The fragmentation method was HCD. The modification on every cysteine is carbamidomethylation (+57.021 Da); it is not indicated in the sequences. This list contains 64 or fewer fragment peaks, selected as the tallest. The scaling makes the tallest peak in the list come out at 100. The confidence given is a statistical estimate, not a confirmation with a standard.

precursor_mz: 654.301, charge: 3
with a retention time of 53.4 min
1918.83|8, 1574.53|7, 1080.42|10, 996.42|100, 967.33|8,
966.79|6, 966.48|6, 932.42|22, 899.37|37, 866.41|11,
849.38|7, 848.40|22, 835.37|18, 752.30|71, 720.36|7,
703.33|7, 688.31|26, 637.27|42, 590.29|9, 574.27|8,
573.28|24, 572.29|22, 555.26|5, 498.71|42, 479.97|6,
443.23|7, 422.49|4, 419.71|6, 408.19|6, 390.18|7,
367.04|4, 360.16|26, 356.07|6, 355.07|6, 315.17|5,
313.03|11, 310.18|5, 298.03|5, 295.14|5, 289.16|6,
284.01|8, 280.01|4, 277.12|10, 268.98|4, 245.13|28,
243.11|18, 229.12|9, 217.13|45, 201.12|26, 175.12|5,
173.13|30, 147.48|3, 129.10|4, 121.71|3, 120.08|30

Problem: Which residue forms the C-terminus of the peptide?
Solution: Residue: arginine (R).

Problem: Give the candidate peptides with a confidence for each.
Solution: SINQFFEVPFDSNM(+15.99)NR
P(correct): 99%

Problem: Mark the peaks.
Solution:
| m/z | ion |
|---|---|
| 175.12 | y1 |
| 289.16 | y2 |
| 637.27 | y5 |
| 752.30 | y6 |
| 899.37 | y7 |
| 996.42 | y8 |
| 498.71 | y8^2 |
| 201.12 | b2 |
| 315.17 | b3 |
| 443.23 | b4 |
| 590.29 | b5 |
| 866.41 | b7 |
| 835.37 | y7-CH4SO |
| 932.42 | y8-CH4SO |
| 572.29 | b5-H2O |
| 848.40 | b7-H2O |
| 849.38 | b7-NH3 |
| 173.13 | a2 |
| 217.13 | internal-PF-CO |
| 229.12 | internal-EV |
| 243.11 | internal-NQ |
| 245.13 | internal-PF |
| 277.12 | internal-FE |
| 360.16 | internal-PFD |
| 390.18 | internal-NQF |
| 120.08 | Imm-F |

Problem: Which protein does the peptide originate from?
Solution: Protoheme IX farnesyltransferase, mitochondrial (COX10, Q12887), residues 205 to 220.

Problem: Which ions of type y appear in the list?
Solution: y1, y2, y5, y6, y7 and y8.

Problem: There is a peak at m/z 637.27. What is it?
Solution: What appears at m/z 637.27 is y5, namely the last 5 residues (SNMNR), charge 1+.

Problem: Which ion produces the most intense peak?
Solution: The annotation at m/z 996.42 is y8, which stands for the last 8 residues (PFDSNMNR), charge 1+.